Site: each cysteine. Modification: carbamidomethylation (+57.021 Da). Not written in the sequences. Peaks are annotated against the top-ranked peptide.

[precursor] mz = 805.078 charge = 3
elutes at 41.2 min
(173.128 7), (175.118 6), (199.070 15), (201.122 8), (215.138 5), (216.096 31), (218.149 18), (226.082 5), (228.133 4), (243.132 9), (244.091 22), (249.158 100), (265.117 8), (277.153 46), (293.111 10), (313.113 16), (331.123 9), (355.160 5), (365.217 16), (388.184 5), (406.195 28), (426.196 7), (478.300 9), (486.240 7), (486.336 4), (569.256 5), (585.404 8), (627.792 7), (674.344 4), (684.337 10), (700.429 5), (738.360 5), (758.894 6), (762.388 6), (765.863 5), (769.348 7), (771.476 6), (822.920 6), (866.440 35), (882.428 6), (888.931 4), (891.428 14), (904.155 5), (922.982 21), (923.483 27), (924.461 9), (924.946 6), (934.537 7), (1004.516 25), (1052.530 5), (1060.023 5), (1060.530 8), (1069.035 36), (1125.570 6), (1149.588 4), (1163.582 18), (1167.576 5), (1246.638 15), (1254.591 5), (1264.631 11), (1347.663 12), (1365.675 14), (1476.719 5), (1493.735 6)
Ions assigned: 218.149 is y2 +AK, 365.217 is y3 +F, 478.300 is y4 +L, 1052.530 is y9, 1149.588 is y10 +P, 1246.638 is y11 +P, 758.894 is y13++ +NR, 822.920 is y14++ +Q, 866.440 is y15++ +S, 922.982 is y16++ +L, 1004.516 is y17++ +Y, 1069.035 is y18++ +E, 1125.570 is y19++ +L, 277.153 is b2 +YL, 406.195 is b3 +E, 569.256 is b4 +Y, 1167.576 is b9, 1264.631 is b10 +P, 201.122 is y2-NH3, 1060.023 is y18-H2O++, 1060.530 is y18-NH3++, 388.184 is b3-H2O, 249.158 is a2, 215.138 is internal-LE-CO, 216.096 is internal-SQ, 243.132 is internal-LE, 265.117 is internal-EY-CO, 293.111 is internal-EY, 486.240 is internal-SQNR, 923.483 is y16++ iso1
ID: YLEYLSQNRPPPNAYELFAK (prob. 0.99)
Modified residues: none; Chemical formula: C113H165N27O32; Calculated monoisotopic mass: 2412.2114 Da; Share of listed intensity explained: 66%; Backbone bonds with an ion: 13 of 19; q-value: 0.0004; From protein: Protein arginine N-methyltransferase 5 (PRMT5, O14744); Taxon: Homo sapiens; Neutral mass: 2412.212 Da; Order not fixed by the main ion series: N8-R9, P12-E16, A19-K20

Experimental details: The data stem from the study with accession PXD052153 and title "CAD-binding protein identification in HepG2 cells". Species of origin: Homo sapiens. Sample details: strain: HepG2; material: cell lysate; genotype: stable expression of FLAG-tagged CAD; treatment: pull-down with bait FLAG-CAD; extract: anti-FLAG M2 affinity purification, on-bead tryptic digest. Cleavage enzyme: trypsin. Data were collected with HCD fragmentation on Q Exactive.